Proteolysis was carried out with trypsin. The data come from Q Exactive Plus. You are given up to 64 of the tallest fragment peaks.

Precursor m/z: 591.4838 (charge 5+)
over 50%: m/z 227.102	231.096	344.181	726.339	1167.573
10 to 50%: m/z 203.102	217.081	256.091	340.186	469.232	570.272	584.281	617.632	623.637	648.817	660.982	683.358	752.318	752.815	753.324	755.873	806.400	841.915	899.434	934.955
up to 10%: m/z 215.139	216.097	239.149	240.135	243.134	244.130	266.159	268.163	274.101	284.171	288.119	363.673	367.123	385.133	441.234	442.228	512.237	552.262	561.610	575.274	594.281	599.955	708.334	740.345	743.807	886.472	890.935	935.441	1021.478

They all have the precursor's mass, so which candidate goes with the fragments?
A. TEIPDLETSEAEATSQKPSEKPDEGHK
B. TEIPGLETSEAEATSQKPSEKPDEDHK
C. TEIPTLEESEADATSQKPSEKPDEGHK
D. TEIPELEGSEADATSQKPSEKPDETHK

D. Ion types: b and y; matched: 5 for A, 5 for B, 4 for C and 18 for D.

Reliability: almost certain, 99%
Annotation:
  284.171 y2
  726.339 y6
  363.673 y6^2
  1167.573 y10
  584.281 y10^2
  755.873 y13^2
  806.400 y14^2
  841.915 y15^2
  561.610 y15^3
  899.434 y16^2
  599.955 y16^3
  934.955 y17^2
  623.637 y17^3
  231.096 b2
  344.181 b3
  441.234 b4
  570.272 b5
  683.358 b6
  266.159 y2-H2O
  708.334 y6-H2O
  575.274 y10-H2O^2
  552.262 b5-H2O
  203.102 a2
  215.139 internal EI-CO
  216.097 internal SQ
  217.081 internal SE
  227.102 internal PE
  243.134 internal EI
  256.091 internal EGS-H2O
  274.101 internal EGS
  288.119 internal SEA
  340.186 internal EIP
  442.228 internal KPSE